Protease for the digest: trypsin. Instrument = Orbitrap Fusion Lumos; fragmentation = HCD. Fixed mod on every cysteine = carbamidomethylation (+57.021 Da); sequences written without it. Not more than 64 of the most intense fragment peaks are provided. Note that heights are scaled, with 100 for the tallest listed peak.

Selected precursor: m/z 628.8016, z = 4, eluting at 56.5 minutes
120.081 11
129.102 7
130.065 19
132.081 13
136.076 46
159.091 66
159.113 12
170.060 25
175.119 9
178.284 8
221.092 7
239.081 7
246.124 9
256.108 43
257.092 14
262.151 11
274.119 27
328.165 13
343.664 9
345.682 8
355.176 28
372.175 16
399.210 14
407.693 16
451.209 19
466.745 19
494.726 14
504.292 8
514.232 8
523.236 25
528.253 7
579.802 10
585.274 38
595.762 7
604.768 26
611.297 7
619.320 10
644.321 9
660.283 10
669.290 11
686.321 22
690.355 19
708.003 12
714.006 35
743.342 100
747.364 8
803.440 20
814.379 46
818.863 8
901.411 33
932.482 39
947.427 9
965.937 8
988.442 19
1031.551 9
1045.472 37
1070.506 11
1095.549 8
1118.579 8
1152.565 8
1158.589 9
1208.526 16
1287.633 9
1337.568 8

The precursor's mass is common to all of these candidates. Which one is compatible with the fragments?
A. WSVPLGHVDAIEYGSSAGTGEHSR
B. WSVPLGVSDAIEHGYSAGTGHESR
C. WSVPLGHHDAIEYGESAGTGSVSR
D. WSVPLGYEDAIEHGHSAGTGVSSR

Candidate A.

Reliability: very strong
Peak annotations: y1 (175.119), y2 (262.151), y3 (399.210), y4 (528.253), y5 (585.274), y6 (686.321), y6(2+) (343.664), y7 (743.342), y7(2+) (372.175), y8 (814.379), y8(2+) (407.693), y9 (901.411), y9(2+) (451.209), y10 (988.442), y10(2+) (494.726), y11 (1045.472), y11(2+) (523.236), y12 (1208.526), y12(2+) (604.768), y13 (1337.568), y13(2+) (669.290), y16(2+) (818.863), y21(2+) (1070.506), y21(3+) (714.006), b2 (274.119), y11-H2O(2+) (514.232), y12-H2O(2+) (595.762), y13-H2O(2+) (660.283), b2-H2O (256.108), b3-H2O (355.176), a2 (246.124), int YG (221.092), int PLGHV (504.292), int PLGHVD (619.320), Y immonium (136.076), W immonium (159.091)